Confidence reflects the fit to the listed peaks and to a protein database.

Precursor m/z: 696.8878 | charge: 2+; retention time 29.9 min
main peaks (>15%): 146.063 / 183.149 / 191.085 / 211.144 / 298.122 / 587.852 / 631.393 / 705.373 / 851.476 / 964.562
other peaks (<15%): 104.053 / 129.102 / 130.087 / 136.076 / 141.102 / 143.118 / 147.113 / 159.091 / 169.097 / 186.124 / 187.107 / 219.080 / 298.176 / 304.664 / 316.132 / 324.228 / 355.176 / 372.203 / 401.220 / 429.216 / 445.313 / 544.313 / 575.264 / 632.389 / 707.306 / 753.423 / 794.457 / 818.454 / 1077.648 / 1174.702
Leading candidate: MSPILGYWK[Carbamidomethyl]IK [75%]
Observed mass: 1391.761 Da
Annotation: 183.149 [PI-28 internal] | 964.562 [y7] | 851.476 [y6] | 211.144 [PI internal] | 587.852 [y9^2] | 631.393 [y4] | 191.085 [a2] | 298.122 [b3-18] | 445.313 [y3] | 1077.648 [y8] | 129.102 [y1-18] | 1174.702 [y9] | 324.228 [PIL internal] | 794.457 [y5] | 159.091 [immonium W] | 147.113 [y1] | 219.080 [b2] | 298.176 [SPI internal] | 401.220 [a4] | 104.053 [immonium M] | 136.076 [immonium Y] | 372.203 [WK[Carbamidomethyl] internal] | 316.132 [b3] | 130.087 [y1-17] | 429.216 [b4] | 544.313 [PILGY internal]

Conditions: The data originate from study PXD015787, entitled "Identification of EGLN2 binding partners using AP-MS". The sample derives from Homo sapiens. Sample details: material: cell lysate GST pull-down; extract: GST affinity purification, tryptic peptides. Proteins were digested with trypsin. Peptides were fragmented with HCD and the spectra were recorded on Q Exactive.